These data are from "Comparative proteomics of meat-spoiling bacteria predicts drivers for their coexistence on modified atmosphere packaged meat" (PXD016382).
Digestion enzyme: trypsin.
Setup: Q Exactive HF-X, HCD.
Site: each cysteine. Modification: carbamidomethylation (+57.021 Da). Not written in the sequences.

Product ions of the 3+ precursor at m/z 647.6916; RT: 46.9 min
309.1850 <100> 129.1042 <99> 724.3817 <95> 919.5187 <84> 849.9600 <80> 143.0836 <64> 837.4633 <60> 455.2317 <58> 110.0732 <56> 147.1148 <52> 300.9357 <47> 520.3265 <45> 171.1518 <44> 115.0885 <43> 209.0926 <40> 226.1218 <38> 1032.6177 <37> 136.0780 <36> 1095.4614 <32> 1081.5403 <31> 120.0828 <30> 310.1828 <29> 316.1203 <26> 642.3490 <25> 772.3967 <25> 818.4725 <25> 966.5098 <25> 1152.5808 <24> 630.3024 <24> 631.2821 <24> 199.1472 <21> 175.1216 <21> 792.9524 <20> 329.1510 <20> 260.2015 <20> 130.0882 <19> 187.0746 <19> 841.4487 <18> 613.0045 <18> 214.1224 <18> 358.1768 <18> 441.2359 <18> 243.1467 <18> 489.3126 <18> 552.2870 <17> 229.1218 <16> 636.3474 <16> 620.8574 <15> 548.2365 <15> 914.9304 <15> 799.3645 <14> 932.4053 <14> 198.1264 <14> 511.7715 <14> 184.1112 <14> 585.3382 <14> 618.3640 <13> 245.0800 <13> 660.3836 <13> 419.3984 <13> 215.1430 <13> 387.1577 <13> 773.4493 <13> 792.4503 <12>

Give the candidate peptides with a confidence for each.
1. NKDTIEAHITSLETQIK: 0.99

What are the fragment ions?
immonium H	110.07
y1-H2O	129.10
y1-NH3	130.09
y1	147.11
b2-NH3	226.12
b2	243.15
y2	260.20
b3	358.18
b8++	455.23
y4	489.31
b9++	511.77
y10++	585.34
y11++	620.86
b7	772.40
y14++	792.45
y14++ 13C	792.95
y7	818.47
y15-NH3++	841.45
y15++	849.96
y8	919.52
y9	1032.62
Further peaks fit a co-eluting peptide: AAADELGM(+15.99)PLYK, charge 2, m/z 647.83; its peaks: b2 143.08, b3 214.12, y2 310.18, b4 329.15, y6 724.38, y7 837.46, y8 966.51, y9 1081.54, y10 1152.58